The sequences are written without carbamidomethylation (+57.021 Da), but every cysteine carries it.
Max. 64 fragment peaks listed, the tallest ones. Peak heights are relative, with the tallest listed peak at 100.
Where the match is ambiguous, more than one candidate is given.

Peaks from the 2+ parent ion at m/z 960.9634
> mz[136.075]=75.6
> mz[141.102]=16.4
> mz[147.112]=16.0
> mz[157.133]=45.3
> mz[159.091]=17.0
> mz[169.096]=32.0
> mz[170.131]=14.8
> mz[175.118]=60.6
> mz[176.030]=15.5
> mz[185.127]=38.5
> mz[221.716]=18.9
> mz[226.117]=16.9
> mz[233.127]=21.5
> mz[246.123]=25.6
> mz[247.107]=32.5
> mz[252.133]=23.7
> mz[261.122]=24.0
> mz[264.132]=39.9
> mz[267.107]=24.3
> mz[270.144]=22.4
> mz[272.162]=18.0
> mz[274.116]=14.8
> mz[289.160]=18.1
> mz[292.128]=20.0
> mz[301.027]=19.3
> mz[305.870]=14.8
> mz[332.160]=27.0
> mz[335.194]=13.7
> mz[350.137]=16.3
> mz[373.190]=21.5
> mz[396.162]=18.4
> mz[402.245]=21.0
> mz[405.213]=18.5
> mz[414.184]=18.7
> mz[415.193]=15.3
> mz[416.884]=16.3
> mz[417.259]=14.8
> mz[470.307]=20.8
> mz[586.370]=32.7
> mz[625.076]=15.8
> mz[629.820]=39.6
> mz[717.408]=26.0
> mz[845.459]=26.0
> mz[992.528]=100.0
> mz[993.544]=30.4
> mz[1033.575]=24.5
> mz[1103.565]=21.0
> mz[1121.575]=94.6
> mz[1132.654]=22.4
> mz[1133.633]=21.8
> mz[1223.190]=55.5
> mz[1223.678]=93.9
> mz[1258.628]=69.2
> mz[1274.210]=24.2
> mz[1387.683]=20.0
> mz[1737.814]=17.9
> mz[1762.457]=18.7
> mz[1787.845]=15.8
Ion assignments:
175.118  y1
289.160  y2
402.245  y3
586.370  y5
717.408  y6
845.459  y7
992.528  y8
1121.575  y9
1258.628  y10
629.820  y10 2+
1387.683  y11
185.127  b2
272.162  b3
1103.565  y9-H2O
157.133  a2
350.137  internal SDF
Interpretation: AISDFEHEFQMALINR, 0.99
Theoretical neutral mass: 1919.9200 Da
Error: -4.0 ppm
Backbone bonds with an ion: 12 of 15
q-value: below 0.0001
From protein: Phosphopantetheine adenylyltransferase (coaD, A0A0K2GC93)
Location: 91-106
Protein's organism: Nitrospira moscoviensis
Neutral mass: 1919.912 Da

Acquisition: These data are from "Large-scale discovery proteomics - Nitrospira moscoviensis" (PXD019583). Sampled organism(s): Nitrospira moscoviensis. Sample details: run type: fraction series; strain: M-1; genome: NZ_CP011801.1; material: cells; medium: NOB mineral salts medium with nitrite; setting: membrane bioreactor, steady state; extract: soluble protein fraction, high pH reversed-phase fractionated; fraction: high pH fraction 8. The peptides come from proteins digested with trypsin. Data were collected on Q Exactive.